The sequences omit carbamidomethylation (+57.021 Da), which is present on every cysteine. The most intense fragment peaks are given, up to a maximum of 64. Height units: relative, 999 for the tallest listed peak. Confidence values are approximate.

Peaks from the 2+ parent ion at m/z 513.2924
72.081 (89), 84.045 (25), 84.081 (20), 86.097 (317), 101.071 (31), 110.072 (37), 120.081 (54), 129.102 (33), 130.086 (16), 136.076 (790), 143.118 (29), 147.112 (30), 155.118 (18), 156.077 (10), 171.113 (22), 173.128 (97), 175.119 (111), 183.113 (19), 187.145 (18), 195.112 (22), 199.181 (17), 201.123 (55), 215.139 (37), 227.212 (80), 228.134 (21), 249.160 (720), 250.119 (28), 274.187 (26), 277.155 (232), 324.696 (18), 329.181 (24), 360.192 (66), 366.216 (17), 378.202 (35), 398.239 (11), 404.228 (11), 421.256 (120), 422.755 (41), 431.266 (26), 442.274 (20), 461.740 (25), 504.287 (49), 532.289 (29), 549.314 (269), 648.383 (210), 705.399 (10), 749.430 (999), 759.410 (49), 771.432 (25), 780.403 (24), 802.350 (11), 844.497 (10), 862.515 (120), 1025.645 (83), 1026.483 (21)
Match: YLTVQFVR, 99%
Modified residues: none | Elemental formula: C49H76N12O12 | Calculated monoisotopic mass: 1024.5706 Da | Mass error: -0.3 ppm | Explained intensity: 87% | Neutral mass: 1024.570 Da | Order not shown by the fragments: none
Identified fragments: V immonium at 72.08 | Q-NH3 immonium at 84.05 | L/I immonium at 86.10 | Q immonium at 101.07 | F immonium at 120.08 | Y immonium at 136.08 | int. TV-CO at 173.13 | y1 at 175.12 | int. TV-H2O at 183.11 | int. LT-CO at 187.15 | int. TV at 201.12 | int. LT at 215.14 | int. VQ at 228.13 | a2 at 249.16 | y2 at 274.19 | b2 at 277.16 | y5(2+) at 324.70 | int. TVQ at 329.18 | b3-H2O at 360.19 | y6-H2O(2+) at 366.22 | b3 at 378.20 | y3-NH3 at 404.23 | y3 at 421.26 | y7-H2O(2+) at 422.76 | precursor-H2O(2+) at 504.29 | y4-NH3 at 532.29 | y4 at 549.31 | y5 at 648.38 | y6 at 749.43 | y7-H2O at 844.50 | y7 at 862.52

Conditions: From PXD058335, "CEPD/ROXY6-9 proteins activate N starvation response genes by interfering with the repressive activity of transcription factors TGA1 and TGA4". Source species: Arabidopsis thaliana. The sample: strain: Col-0; material: root; treatment: biotin 150 µM, 1 h; extract: streptavidin pull-down of biotinylated proteins. Digested with trypsin. The instrument was Q Exactive HF. Fragment peaks have been charge-reduced to 1+ wherever their charge could be determined.